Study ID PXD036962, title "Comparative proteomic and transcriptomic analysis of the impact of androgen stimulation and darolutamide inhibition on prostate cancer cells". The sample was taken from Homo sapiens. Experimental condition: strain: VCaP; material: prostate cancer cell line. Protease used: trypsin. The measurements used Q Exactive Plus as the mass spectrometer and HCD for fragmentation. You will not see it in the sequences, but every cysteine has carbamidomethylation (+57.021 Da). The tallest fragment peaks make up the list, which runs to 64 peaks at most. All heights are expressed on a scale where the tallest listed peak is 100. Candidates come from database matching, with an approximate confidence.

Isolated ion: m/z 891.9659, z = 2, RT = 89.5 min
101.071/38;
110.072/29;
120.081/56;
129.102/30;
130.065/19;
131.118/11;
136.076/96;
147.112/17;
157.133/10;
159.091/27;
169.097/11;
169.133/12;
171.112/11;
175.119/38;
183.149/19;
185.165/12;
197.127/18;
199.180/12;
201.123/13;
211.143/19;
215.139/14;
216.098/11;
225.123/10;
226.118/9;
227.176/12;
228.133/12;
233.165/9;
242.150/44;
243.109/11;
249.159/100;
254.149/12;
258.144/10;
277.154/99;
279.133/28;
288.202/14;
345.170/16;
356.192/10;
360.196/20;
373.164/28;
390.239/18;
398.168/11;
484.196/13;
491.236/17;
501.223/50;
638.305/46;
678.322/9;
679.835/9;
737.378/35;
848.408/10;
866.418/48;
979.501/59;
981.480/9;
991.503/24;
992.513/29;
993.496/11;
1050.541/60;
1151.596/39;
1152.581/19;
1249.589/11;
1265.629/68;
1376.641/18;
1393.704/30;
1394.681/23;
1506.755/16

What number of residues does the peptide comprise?
Length: 15 residues.

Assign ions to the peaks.
249.159 -> a(2), 277.154 -> b(2), 136.076 -> Y immonium, 1265.629 -> y(11), 1050.541 -> y(9), 979.501 -> y(8), 120.081 -> F immonium, 866.418 -> y(7), 638.305 -> y(5), 242.150 -> int. LQ, 1151.596 -> y(10), 175.119 -> y(1), 101.071 -> Q immonium, 737.378 -> y(6), 1393.704 -> y(12), 360.196 -> y(3), 1376.641 -> y(12)-NH3, 390.239 -> b(3), 491.236 -> y(4), 1506.755 -> y(13), 199.180 -> int. LL-CO, 227.176 -> int. LL, 243.109 -> int. QN, 216.098 -> int. NT, 848.408 -> y(7)-H2O, 356.192 -> int. LQN

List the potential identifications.
1. YLLQNTALEVFMANR - 99%

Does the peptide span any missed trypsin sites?
There are none.